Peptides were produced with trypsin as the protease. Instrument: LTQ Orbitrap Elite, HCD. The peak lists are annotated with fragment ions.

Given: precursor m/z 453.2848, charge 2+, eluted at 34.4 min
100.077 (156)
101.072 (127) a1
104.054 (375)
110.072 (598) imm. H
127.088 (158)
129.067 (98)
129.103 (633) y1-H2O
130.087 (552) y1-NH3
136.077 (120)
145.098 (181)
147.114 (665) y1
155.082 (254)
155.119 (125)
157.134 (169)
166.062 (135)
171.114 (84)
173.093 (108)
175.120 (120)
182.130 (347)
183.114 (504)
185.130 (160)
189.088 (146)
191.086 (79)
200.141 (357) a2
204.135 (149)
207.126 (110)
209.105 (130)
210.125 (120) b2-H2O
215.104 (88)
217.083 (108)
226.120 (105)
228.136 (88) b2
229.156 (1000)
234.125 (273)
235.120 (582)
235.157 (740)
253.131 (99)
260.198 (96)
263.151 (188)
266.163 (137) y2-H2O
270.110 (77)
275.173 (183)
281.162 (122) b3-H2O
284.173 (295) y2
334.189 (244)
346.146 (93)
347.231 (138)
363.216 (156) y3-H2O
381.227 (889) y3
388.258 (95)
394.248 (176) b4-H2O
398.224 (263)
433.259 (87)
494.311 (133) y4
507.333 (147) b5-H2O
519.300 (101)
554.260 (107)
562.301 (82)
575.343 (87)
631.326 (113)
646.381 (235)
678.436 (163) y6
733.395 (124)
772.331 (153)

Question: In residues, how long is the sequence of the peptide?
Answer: The peptide is 8 residues long.

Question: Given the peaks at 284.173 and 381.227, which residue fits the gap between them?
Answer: Between the peaks lies a gap of 97.054, matching proline (P), for which the residue mass is 97.053.

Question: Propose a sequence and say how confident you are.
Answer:
  QVALIPHK	confident

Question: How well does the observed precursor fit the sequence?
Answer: Expected m/z 453.2820; deviation +6.2 ppm.

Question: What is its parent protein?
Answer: very-long-chain enoyl-CoA reductase (TSC13, A0A1D8PCD8), residues 55 to 62.